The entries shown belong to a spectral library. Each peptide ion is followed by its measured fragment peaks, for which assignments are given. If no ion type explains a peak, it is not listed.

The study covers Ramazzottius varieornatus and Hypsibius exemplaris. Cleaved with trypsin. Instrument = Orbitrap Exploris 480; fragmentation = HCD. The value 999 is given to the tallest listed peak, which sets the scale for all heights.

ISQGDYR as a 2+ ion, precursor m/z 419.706
1) picco 101.07: 154 Q immonium
2) picco 136.08: 86 Y immonium
3) picco 158.09: 23 y1-NH3
4) picco 173.13: 344 a2
5) picco 175.12: 100 y1
6) picco 183.11: 16 b2-H2O
7) picco 198.09: 14 internal-SQ-H2O
8) picco 201.12: 161 b2
9) picco 216.10: 66 internal-SQ
10) picco 255.62: 11 y4^2+
11) picco 310.64: 112 y5-H2O^2+
12) picco 311.14: 37 y5-NH3^2+
13) picco 319.65: 20 y5^2+
14) picco 321.15: 34 y2-NH3
15) picco 338.18: 693 y2
16) picco 354.65: 27 y6-NH3^2+
17) picco 363.16: 10 y6^2+
18) picco 388.15: 18 internal-SQGD
19) picco 453.21: 41 y3
20) picco 510.23: 267 y4
21) picco 620.28: 45 y5-H2O
22) picco 621.27: 125 y5-NH3
23) picco 638.29: 378 y5
24) picco 707.31: 82 y6-H2O
25) picco 708.30: 74 y6-NH3
26) picco 725.32: 999 y6
ID confidence: almost certain, 99%

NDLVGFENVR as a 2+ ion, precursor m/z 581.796
1) picco 175.12: 54 y1
2) picco 201.12: 49 internal-DL-CO
3) picco 202.08: 110 a2
4) picco 229.12: 40 internal-DL
5) picco 230.08: 554 b2
6) picco 315.16: 50 a3
7) picco 326.14: 47 b3-NH3
8) picco 343.16: 506 b3
9) picco 388.23: 68 y3
10) picco 517.27: 78 y4
11) picco 664.34: 62 y5
12) picco 721.36: 999 y6
13) picco 820.43: 608 y7
14) picco 933.51: 157 y8
ID confidence: almost certain, 99%

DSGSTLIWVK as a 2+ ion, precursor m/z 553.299
1) picco 117.07: 54 internal-SG-CO
2) picco 129.10: 134 y1-H2O
3) picco 130.09: 165 y1-NH3
4) picco 145.06: 62 internal-SG
5) picco 147.11: 369 y1
6) picco 159.09: 92 W immonium
7) picco 175.07: 999 a2
8) picco 185.06: 425 b2-H2O
9) picco 203.07: 357 b2
10) picco 242.08: 345 b3-H2O
11) picco 246.18: 214 y2
12) picco 258.16: 59 internal-WV-CO
13) picco 260.09: 55 b3
14) picco 286.15: 70 internal-WV
15) picco 328.22: 90 internal-TLI
16) picco 329.11: 63 b4-H2O
17) picco 359.19: 50 internal-GSTL
18) picco 413.26: 93 internal-LIW
19) picco 432.26: 616 y3
20) picco 545.35: 284 y4
21) picco 658.43: 202 y5
22) picco 759.48: 300 y6
23) picco 846.51: 162 y7
24) picco 885.52: 61 y8-H2O
25) picco 903.53: 539 y8
ID confidence: almost certain, 99%

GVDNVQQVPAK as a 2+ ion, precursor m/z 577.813
1) picco 129.10: 782 a2
2) picco 130.09: 70 y1-NH3
3) picco 147.11: 242 y1
4) picco 157.10: 113 b2
5) picco 218.15: 87 y2
6) picco 230.08: 90 internal-DN
7) picco 257.12: 68 internal-QQ
8) picco 272.12: 83 b3
9) picco 315.20: 999 y3
10) picco 329.15: 76 internal-VDN
11) picco 369.14: 72 b4-NH3
12) picco 386.17: 75 b4
13) picco 414.27: 178 y4
14) picco 542.33: 125 y5
15) picco 653.37: 190 y6-NH3
16) picco 670.39: 379 y6
17) picco 883.50: 135 y8
18) picco 998.54: 123 y9
ID confidence: almost certain, 99%

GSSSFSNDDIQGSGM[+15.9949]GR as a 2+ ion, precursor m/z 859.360
1) picco 207.11: 167 internal-SF-CO
2) picco 232.14: 136 y2
3) picco 235.11: 168 internal-SF
4) picco 301.11: 475 b4-H2O
5) picco 372.20: 145 y4-CH4SO
6) picco 436.20: 271 y4
7) picco 448.18: 165 b5-H2O
8) picco 516.26: 280 y6-CH4SO
9) picco 523.23: 168 y5
10) picco 580.25: 955 y6
11) picco 644.31: 450 y7-CH4SO
12) picco 708.31: 999 y7
13) picco 757.40: 267 y8-CH4SO
14) picco 821.40: 320 y8
15) picco 872.42: 249 y9-CH4SO
16) picco 936.42: 303 y9
17) picco 1051.45: 362 y10
18) picco 1101.49: 287 y11-CH4SO
19) picco 1165.49: 402 y11
20) picco 1252.53: 880 y12
21) picco 1399.59: 217 y13
ID confidence: almost certain, 99%